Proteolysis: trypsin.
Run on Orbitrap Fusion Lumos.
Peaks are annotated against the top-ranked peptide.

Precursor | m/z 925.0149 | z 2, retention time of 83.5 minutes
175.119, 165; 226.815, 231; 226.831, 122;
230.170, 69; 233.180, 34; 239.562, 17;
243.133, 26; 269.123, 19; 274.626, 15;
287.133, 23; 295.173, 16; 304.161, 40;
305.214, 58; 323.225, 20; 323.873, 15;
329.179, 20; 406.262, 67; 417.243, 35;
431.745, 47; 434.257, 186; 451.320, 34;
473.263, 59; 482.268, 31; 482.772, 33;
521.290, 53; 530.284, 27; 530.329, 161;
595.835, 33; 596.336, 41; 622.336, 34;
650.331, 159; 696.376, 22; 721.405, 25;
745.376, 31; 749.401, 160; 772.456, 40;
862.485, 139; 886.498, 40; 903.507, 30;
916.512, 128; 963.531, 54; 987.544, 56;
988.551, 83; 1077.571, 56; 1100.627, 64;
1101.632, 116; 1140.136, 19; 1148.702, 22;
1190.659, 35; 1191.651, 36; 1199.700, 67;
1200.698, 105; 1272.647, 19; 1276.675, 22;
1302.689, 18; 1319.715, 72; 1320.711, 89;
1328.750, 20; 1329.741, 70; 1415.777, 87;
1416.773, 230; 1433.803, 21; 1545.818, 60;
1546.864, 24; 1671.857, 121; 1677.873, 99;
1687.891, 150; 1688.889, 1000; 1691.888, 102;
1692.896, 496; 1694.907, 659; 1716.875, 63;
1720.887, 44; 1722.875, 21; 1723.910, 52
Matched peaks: 175.119: y1 +R | 304.161: y2 +E | 417.243: y3 +L | 530.329: y4 +I | 772.456: y6 +LE | 886.498: y7 +N | 987.544: y8 +T | 1100.627: y9 +L | 1199.700: y10 +V | 1328.750: y11 +E | 1415.777: y12 +S | 434.257: b1 +[TMTpro]-E | 521.290: b2 +S | 650.331: b3 +E | 749.401: b4 +V | 862.485: b5 +L | 963.531: b6 +T | 1077.571: b7 +N | 1190.659: b8 +L | 287.133: y2-NH3 | 406.262: a1 | 622.336: a3 | 721.405: a4 | 329.179: LTN internal | 305.214: whole tag
Possible peptides:
#1 [TMTpro]-ESEVLTNLEILER, almost certain
Calculated mass: 1848.0165 Da
Mass error: -0.7 ppm
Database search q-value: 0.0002
Measured neutral mass: 1848.015 Da
Order not fixed by the main ion series: none